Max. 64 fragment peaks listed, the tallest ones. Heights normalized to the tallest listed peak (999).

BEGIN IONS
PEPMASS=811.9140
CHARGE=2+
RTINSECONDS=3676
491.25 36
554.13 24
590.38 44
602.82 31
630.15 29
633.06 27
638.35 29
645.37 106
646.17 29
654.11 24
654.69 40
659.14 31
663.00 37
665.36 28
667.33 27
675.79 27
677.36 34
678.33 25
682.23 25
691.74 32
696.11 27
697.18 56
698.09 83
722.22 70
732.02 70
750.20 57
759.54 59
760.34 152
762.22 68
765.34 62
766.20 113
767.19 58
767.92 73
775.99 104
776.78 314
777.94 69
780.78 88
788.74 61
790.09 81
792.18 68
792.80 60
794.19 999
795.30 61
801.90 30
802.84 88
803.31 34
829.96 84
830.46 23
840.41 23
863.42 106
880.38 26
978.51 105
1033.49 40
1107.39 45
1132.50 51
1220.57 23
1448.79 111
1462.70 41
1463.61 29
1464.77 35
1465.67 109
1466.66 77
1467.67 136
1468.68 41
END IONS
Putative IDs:
1) (tmtpro)-GEVSADDELLDR	near certain, 99%
PTMs: a TMTpro tag on the N-terminus
Monoisotopic mass: 1621.8120 Da
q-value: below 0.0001
Protein match: Argininosuccinate synthase (argG, A0A291QN92)
Measured neutral mass: 1621.813 Da
Order taken from the database: G1-E2, A5-D6, E8-L9, L10-D11
Peak labels:
m/z 645.37: y5
m/z 760.34: y6
m/z 1033.49: y9
m/z 1132.50: y10
m/z 491.25: b2
m/z 590.38: b3
m/z 677.36: b4
m/z 863.42: b6
m/z 978.51: b7
m/z 1220.57: b9
m/z 1448.79: b11
m/z 802.84: precursor-H2O 2+

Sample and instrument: This one is from Streptomyces formicae. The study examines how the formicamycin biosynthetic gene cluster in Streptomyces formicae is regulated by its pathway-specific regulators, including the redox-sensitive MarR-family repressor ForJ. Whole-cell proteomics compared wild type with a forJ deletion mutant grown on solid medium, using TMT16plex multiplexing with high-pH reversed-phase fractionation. Recorded for this sample: material: whole-cell biomass; medium: SFM agar; time: 5 days growth. Digestion enzyme: trypsin. Acquisition: CID on Orbitrap Eclipse. Fragment tolerance: 0.5 m/z.